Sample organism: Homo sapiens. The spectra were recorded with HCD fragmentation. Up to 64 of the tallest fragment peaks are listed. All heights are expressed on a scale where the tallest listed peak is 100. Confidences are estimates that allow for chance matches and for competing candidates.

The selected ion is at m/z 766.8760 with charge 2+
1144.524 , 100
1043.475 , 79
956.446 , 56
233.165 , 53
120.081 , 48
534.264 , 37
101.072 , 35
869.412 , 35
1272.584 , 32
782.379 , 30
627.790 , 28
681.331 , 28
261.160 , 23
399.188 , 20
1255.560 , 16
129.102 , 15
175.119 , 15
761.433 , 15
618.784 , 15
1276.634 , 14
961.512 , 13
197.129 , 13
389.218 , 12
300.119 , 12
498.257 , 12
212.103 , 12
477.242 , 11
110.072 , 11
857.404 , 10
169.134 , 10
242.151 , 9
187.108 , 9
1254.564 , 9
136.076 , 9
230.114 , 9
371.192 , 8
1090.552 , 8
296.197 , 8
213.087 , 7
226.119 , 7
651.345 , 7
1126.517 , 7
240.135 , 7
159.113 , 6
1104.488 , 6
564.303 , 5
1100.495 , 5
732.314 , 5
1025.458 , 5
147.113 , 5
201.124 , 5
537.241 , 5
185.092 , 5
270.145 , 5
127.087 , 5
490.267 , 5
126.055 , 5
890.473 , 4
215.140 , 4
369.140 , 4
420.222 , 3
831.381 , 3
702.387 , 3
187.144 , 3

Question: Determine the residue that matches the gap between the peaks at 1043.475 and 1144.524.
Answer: The difference is 101.049, which corresponds to threonine (T), residue mass 101.048.

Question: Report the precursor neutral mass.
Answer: Taking the proton mass 1.00728 off the m/z and then multiplying by 2 gives 1531.737 Da.

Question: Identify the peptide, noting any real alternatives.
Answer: FLQTSSSTFGGGSTR 0.99

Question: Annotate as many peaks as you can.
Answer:
mz,ion
1144.52,y12
1043.48,y11
956.45,y10
233.17,a2
120.08,imm. F
534.26,y6
101.07,imm. Q
869.41,y9
1272.58,y13
782.38,y8
627.79,y13-H2O²⁺
681.33,y7
261.16,b2
1255.56,y13-NH3
175.12,y1
389.22,b3
212.10,int. QT-H2O
477.24,y5
242.15,int. LQ
1254.56,y13-H2O
230.11,int. QT
1126.52,y12-H2O
1025.46,y11-H2O
490.27,b4
420.22,y4

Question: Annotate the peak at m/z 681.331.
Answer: The peak at m/z 681.331 belongs to y7, i.e. the last 7 residues (FGGGSTR), charge 1+.

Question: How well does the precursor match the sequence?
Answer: Calc. m/z 766.8706, error +7.0 ppm.

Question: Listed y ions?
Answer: y1, y4, y5, y6, y7, y8, y9, y10, y11, y12 and y13.